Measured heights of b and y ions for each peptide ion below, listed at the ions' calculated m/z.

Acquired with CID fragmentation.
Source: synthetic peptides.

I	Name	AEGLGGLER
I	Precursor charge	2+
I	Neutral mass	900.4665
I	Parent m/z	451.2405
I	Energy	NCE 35
175.119 = 26 [y1]
201.087 = 316 [b2]
258.108 = 182 [b3]
266.148 = 1 [y5++]
304.162 = 52 [y2]
322.690 = 6 [y6++]
351.201 = 49 [y7++]
371.193 = 260 [b4]
415.722 = 48 [y8++]
417.246 = 29 [y3]
428.214 = 64 [b5]
474.267 = 180 [y4]
485.235 = 9 [b6]
531.289 = 1000 [y5]
598.320 = 21 [b7]
644.373 = 80 [y6]
701.394 = 920 [y7]
727.362 = 28 [b8]
830.437 = 5 [y8]
//

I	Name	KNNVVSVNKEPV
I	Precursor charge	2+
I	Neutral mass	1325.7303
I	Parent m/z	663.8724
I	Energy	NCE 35
215.139 = 500 [y2]
243.145 = 51 [b2]
343.198 = 5 [y6++]
344.182 = 34 [y3]
357.188 = 13 [b3]
371.216 = 13 [b7++]
428.238 = 19 [b8++]
436.248 = 4 [y8++]
456.257 = 76 [b4]
472.277 = 49 [y4]
485.782 = 1 [y9++]
492.285 = 20 [b9++]
542.803 = 45 [y10++]
555.325 = 224 [b5]
556.807 = 424 [b10++]
586.320 = 118 [y5]
599.825 = 12 [y11++]
605.333 = 141 [b11++]
642.357 = 45 [b6]
685.388 = 32 [y6]
741.425 = 194 [b7]
772.420 = 249 [y7]
855.468 = 107 [b8]
871.488 = 212 [y8]
970.557 = 30 [y9]
983.563 = 361 [b9]
1084.600 = 53 [y10]
1112.606 = 1000 [b10]
1198.643 = 135 [y11]
1209.659 = 7 [b11]
//

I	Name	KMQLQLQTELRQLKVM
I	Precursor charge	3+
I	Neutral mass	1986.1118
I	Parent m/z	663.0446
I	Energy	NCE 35
249.127 = 69 [y2]
251.146 = 3 [b4++]
260.143 = 23 [b2]
315.176 = 7 [b5++]
377.222 = 29 [y3]
388.201 = 12 [b3]
435.747 = 23 [b7++]
444.278 = 60 [y7++]
486.271 = 14 [b8++]
490.306 = 34 [y4]
501.285 = 39 [b4]
508.800 = 11 [y8++]
559.324 = 34 [y9++]
618.364 = 40 [y5]
623.353 = 35 [y10++]
629.344 = 59 [b5]
679.895 = 23 [y11++]
685.385 = 58 [b11++]
742.428 = 71 [b6]
743.924 = 58 [y12++]
749.414 = 98 [b12++]
774.465 = 30 [y6]
800.466 = 162 [y13++]
805.956 = 534 [b13++]
864.495 = 304 [y14++]
870.003 = 1000 [b14++]
870.487 = 1000 [b7]
887.549 = 29 [y7]
919.538 = 105 [b15++]
930.016 = 646 [y15++]
971.534 = 7 [b8]
1016.592 = 13 [y8]
1100.577 = 39 [b9]
1117.640 = 15 [y9]
1213.661 = 7 [b10]
1245.698 = 3 [y10]
1358.782 = 3 [y11]
1369.762 = 7 [b11]
1610.905 = 2 [b13]
//

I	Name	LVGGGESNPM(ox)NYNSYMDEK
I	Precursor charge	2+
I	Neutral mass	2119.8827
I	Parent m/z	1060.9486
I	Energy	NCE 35
384.224 = 5 [b5]
391.182 = 78 [y3]
513.267 = 64 [b6]
522.223 = 166 [y4]
582.237 = 41 [y9++]
600.299 = 33 [b7]
655.755 = 1 [y10++]
685.286 = 148 [y5]
704.281 = 45 [y11++]
714.342 = 208 [b8]
761.303 = 6 [y12++]
772.318 = 260 [y6]
804.819 = 24 [y13++]
811.394 = 11 [b9]
869.340 = 31 [y14++]
886.361 = 337 [y7]
897.851 = 24 [y15++]
926.362 = 64 [y16++]
954.872 = 527 [y17++]
958.430 = 53 [b10]
1004.407 = 39 [y18++]
1049.424 = 179 [y8]
1072.473 = 25 [b11]
1163.467 = 164 [y9]
1235.536 = 110 [b12]
1310.503 = 38 [y10]
1349.579 = 81 [b13]
1407.556 = 1000 [y11]
1436.611 = 69 [b14]
1521.599 = 135 [y12]
1599.674 = 50 [b15]
1608.630 = 131 [y13]
1730.715 = 54 [b16]
1737.673 = 7 [y14]
1794.695 = 11 [y15]
1845.742 = 79 [b17]
1851.716 = 3 [y16]
1908.737 = 11 [y17]
1974.784 = 15 [b18]
//

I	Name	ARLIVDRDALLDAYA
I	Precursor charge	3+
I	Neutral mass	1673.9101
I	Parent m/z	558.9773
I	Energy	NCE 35
228.146 = 1 [b2]
253.118 = 80 [y2]
277.195 = 1 [b5++]
324.155 = 12 [y3]
341.230 = 1 [b3]
412.759 = 7 [b7++]
439.182 = 31 [y4]
470.272 = 11 [b8++]
504.261 = 1 [y9++]
505.791 = 15 [b9++]
553.382 = 4 [b5]
562.333 = 5 [b10++]
611.309 = 1 [y11++]
618.875 = 104 [b11++]
665.350 = 2 [y6]
667.851 = 1 [y12++]
668.409 = 3 [b6]
676.388 = 126 [b12++]
711.907 = 1000 [b13++]
724.393 = 1 [y13++]
793.438 = 629 [b14++]
802.444 = 1 [y14++]
851.415 = 1 [y8]
939.537 = 1 [b8]
1010.574 = 1 [b9]
1122.543 = 1 [y10]
//

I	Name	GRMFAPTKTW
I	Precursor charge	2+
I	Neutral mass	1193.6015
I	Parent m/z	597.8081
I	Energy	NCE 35
205.097 = 87 [y1]
214.130 = 12 [b2]
282.142 = 2 [b5++]
306.145 = 298 [y2]
330.668 = 15 [b6++]
345.170 = 10 [b3]
352.192 = 2 [y6++]
381.192 = 13 [b7++]
434.240 = 60 [y3]
445.239 = 42 [b8++]
491.247 = 6 [y8++]
492.239 = 69 [b4]
495.763 = 1000 [b9++]
535.287 = 41 [y4]
563.276 = 382 [b5]
569.297 = 42 [y9++]
632.340 = 144 [y5]
660.329 = 23 [b6]
703.377 = 39 [y6]
761.376 = 285 [b7]
850.446 = 18 [y7]
889.471 = 976 [b8]
981.486 = 22 [y8]
990.519 = 47 [b9]
//

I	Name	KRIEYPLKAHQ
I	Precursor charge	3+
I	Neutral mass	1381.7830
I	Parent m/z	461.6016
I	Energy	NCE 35
143.105 = 1 [b2++]
147.076 = 95 [y1]
178.090 = 1 [y3++]
242.137 = 11 [y4++]
264.169 = 8 [b4++]
284.135 = 24 [y2]
285.203 = 14 [b2]
298.679 = 8 [y5++]
345.700 = 88 [b5++]
347.206 = 133 [y6++]
355.172 = 46 [y3]
394.227 = 102 [b6++]
398.287 = 27 [b3]
428.737 = 253 [y7++]
450.769 = 199 [b7++]
483.267 = 98 [y4]
493.259 = 7 [y8++]
514.816 = 33 [b8++]
527.330 = 184 [b4]
549.801 = 30 [y9++]
550.335 = 30 [b9++]
596.352 = 119 [y5]
618.864 = 1000 [b10++]
627.851 = 381 [y10++]
690.393 = 119 [b5]
693.404 = 94 [y6]
787.446 = 3 [b6]
856.468 = 5 [y7]
900.530 = 23 [b7]
1028.625 = 8 [b8]
1099.662 = 7 [b9]
//

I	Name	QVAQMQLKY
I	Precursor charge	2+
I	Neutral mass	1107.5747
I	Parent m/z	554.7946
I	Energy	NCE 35
182.081 = 576 [y1]
228.134 = 218 [b2]
276.163 = 10 [y4++]
299.171 = 195 [b3]
310.176 = 939 [y2]
341.683 = 3 [y5++]
405.713 = 122 [y6++]
423.260 = 556 [y3]
427.230 = 67 [b4]
441.231 = 202 [y7++]
464.258 = 414 [b8++]
490.765 = 16 [y8++]
551.319 = 3 [y4]
558.270 = 27 [b5]
682.359 = 921 [y5]
686.329 = 175 [b6]
799.413 = 925 [b7]
810.418 = 249 [y6]
881.455 = 1000 [y7]
927.508 = 118 [b8]
980.523 = 25 [y8]
//

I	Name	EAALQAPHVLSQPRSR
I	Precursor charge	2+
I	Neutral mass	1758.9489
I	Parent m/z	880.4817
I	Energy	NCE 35
262.151 = 23 [y2]
272.124 = 21 [b3]
385.208 = 16 [b4]
418.252 = 5 [y3]
459.246 = 2 [b9++]
513.267 = 32 [b5]
515.305 = 63 [y4]
540.307 = 15 [y9++]
559.304 = 4 [b11++]
584.304 = 32 [b6]
588.833 = 201 [y10++]
623.333 = 7 [b12++]
624.352 = 100 [y11++]
643.363 = 28 [y5]
681.357 = 12 [b7]
688.381 = 77 [y12++]
730.395 = 70 [y6]
744.923 = 123 [y13++]
780.442 = 100 [y14++]
793.426 = 67 [b15++]
815.960 = 1000 [y15++]
818.416 = 102 [b8]
843.480 = 99 [y7]
917.484 = 95 [b9]
942.548 = 40 [y8]
1030.568 = 96 [b10]
1079.607 = 24 [y9]
1117.600 = 54 [b11]
1176.660 = 150 [y10]
1245.659 = 55 [b12]
1247.697 = 68 [y11]
1342.711 = 7 [b13]
1375.755 = 16 [y12]
1488.839 = 2 [y13]
1498.812 = 40 [b14]
1585.844 = 69 [b15]
1630.914 = 4 [y15]
//

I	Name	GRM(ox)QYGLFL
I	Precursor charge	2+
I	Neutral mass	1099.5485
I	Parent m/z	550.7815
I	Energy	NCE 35
214.130 = 4 [b2]
245.116 = 4 [b4++]
279.170 = 252 [y2]
355.158 = 1 [b6++]
361.165 = 9 [b3]
392.254 = 22 [y3]
411.700 = 21 [b7++]
449.276 = 29 [y4]
485.234 = 1000 [b8++]
489.224 = 30 [b4]
522.271 = 9 [y8++]
612.339 = 21 [y5]
652.287 = 56 [b5]
709.309 = 24 [b6]
740.398 = 3 [y6]
822.393 = 396 [b7]
887.433 = 15 [y7]
969.461 = 45 [b8]
//

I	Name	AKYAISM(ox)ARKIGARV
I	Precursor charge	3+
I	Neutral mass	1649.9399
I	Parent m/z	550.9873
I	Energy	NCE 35
173.116 = 1 [y3++]
182.105 = 1 [b3++]
200.139 = 49 [b2]
258.169 = 1 [y5++]
274.166 = 4 [b5++]
274.187 = 4 [y2]
322.216 = 1 [y6++]
345.224 = 20 [y3]
363.203 = 42 [b3]
391.199 = 12 [b7++]
400.267 = 5 [y7++]
402.246 = 8 [y4]
426.718 = 1 [b8++]
434.240 = 23 [b4]
435.785 = 17 [y8++]
504.768 = 15 [b9++]
509.303 = 19 [y9++]
515.330 = 11 [y5]
547.324 = 1 [b5]
568.816 = 8 [b10++]
609.361 = 121 [y11++]
625.358 = 10 [b11++]
634.356 = 3 [b6]
643.425 = 8 [y6]
644.880 = 181 [y12++]
689.387 = 1 [b13++]
726.411 = 1000 [y13++]
767.438 = 6 [b14++]
781.391 = 4 [b7]
799.526 = 1 [y7]
852.428 = 1 [b8]
870.563 = 2 [y8]
1008.530 = 1 [b9]
//

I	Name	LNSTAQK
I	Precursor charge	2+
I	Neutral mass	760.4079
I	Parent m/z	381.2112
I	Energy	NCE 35
147.113 = 77 [y1]
224.132 = 2 [y4++]
228.134 = 441 [b2]
275.171 = 26 [y2]
315.166 = 57 [b3]
324.669 = 19 [y6++]
346.208 = 83 [y3]
416.214 = 8 [b4]
447.256 = 99 [y4]
487.251 = 11 [b5]
534.288 = 1000 [y5]
615.310 = 53 [b6]
648.331 = 248 [y6]
//

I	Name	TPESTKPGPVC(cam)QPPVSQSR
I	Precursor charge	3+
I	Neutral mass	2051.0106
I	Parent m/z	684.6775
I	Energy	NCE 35
199.108 = 19 [b2]
239.124 = 1 [y4++]
262.151 = 12 [y2]
328.150 = 52 [b3]
337.185 = 45 [y6++]
371.193 = 3 [b7++]
385.711 = 471 [y7++]
390.210 = 16 [y3]
415.182 = 26 [b4]
448.230 = 5 [b9++]
449.741 = 8 [y8++]
477.242 = 86 [y4]
516.230 = 43 [b5]
529.756 = 62 [y9++]
576.310 = 28 [y5]
577.779 = 41 [b11++]
579.290 = 9 [y10++]
627.817 = 68 [y11++]
641.808 = 333 [b12++]
644.325 = 124 [b6]
656.327 = 21 [y12++]
673.363 = 410 [y6]
690.335 = 2 [b13++]
704.854 = 349 [y13++]
738.861 = 7 [b14++]
741.378 = 17 [b7]
768.901 = 87 [y14++]
770.416 = 1000 [y7]
788.395 = 22 [b15++]
798.399 = 19 [b8]
819.425 = 143 [y15++]
831.911 = 7 [b16++]
862.941 = 376 [y16++]
895.452 = 7 [b9]
895.941 = 7 [b17++]
898.474 = 102 [y8]
927.462 = 394 [y17++]
939.457 = 7 [b18++]
975.989 = 37 [y18++]
994.520 = 77 [b10]
1058.505 = 75 [y9]
1154.551 = 33 [b11]
1157.573 = 2 [y10]
1254.626 = 1 [y11]
1282.610 = 112 [b12]
1311.647 = 4 [y12]
1408.700 = 8 [y13]
1662.816 = 1 [b16]
//

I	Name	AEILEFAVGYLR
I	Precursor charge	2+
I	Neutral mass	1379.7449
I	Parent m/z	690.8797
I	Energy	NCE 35
201.087 = 15 [b2]
288.203 = 120 [y2]
314.171 = 99 [b3]
413.235 = 1 [y7++]
427.255 = 69 [b4]
451.266 = 451 [y3]
477.756 = 1 [y8++]
508.288 = 1000 [y4]
534.298 = 4 [y9++]
556.298 = 191 [b5]
590.840 = 112 [y10++]
607.356 = 338 [y5]
655.361 = 7 [y11++]
678.393 = 256 [y6]
703.366 = 86 [b6]
774.403 = 298 [b7]
825.462 = 379 [y7]
873.472 = 744 [b8]
930.493 = 416 [b9]
954.504 = 266 [y8]
1067.588 = 172 [y9]
1093.556 = 224 [b10]
1180.672 = 54 [y10]
1206.641 = 222 [b11]
//